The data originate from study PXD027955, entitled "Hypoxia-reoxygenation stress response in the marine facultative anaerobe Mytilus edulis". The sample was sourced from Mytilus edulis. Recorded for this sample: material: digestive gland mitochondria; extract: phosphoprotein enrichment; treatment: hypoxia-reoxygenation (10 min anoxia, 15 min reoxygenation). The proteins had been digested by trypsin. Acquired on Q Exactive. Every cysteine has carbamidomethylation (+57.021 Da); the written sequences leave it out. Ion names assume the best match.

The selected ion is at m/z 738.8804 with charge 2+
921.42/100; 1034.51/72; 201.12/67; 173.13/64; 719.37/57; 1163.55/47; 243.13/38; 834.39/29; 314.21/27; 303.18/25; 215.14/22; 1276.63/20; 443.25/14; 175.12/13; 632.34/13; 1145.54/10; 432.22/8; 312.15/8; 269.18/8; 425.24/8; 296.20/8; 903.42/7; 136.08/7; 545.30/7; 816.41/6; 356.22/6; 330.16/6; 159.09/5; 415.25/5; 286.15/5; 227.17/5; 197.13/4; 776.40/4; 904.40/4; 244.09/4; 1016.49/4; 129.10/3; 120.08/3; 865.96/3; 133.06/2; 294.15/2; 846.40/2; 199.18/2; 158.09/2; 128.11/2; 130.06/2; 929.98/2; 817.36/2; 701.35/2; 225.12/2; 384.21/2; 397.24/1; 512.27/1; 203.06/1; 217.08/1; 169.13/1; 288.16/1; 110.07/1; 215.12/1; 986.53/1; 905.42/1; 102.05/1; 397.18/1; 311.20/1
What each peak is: 175.12 -> y1 +R; 303.18 -> y2 +Q; 432.22 -> y3 +E; 545.30 -> y4 +L; 632.34 -> y5 +S; 719.37 -> y6 +S; 834.39 -> y7 +D; 921.42 -> y8 +S; 1034.51 -> y9 +L; 1163.55 -> y10 +E; 1276.63 -> y11 +L; 201.12 -> b2 +SL; 314.21 -> b3 +L; 443.25 -> b4 +E; 158.09 -> y1-NH3; 286.15 -> y2-NH3; 701.35 -> y6-H2O; 817.36 -> y7-NH3; 903.42 -> y8-H2O; 904.40 -> y8-NH3; 1145.54 -> y10-H2O; 296.20 -> b3-H2O; 425.24 -> b4-H2O; 173.13 -> a2; 415.25 -> a4; 199.18 -> internal-LL-CO; 203.06 -> internal-SD; 215.14 -> internal-LE-CO; 225.12 -> internal-LE-H2O; 227.17 -> internal-LL; 243.13 -> internal-LE; 288.16 -> internal-SSL; 312.15 -> internal-ELS-H2O; 330.16 -> internal-ELS; 356.22 -> internal-LLE; 102.05 -> E immonium
Peptide candidates:
1. SLLELSDSSLEQR 99%
Monoisotopic mass: 1475.7468 Da
Precursor error: -0.3 ppm
Share of listed intensity explained: 90%
Backbone bonds with an ion: 11 of 12
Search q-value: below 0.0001
Protein match: DUOX (MEDL_49121, A0A8S3TS27)
Location: 408-420
Organism: Mytilus edulis
Measured neutral mass: 1475.746 Da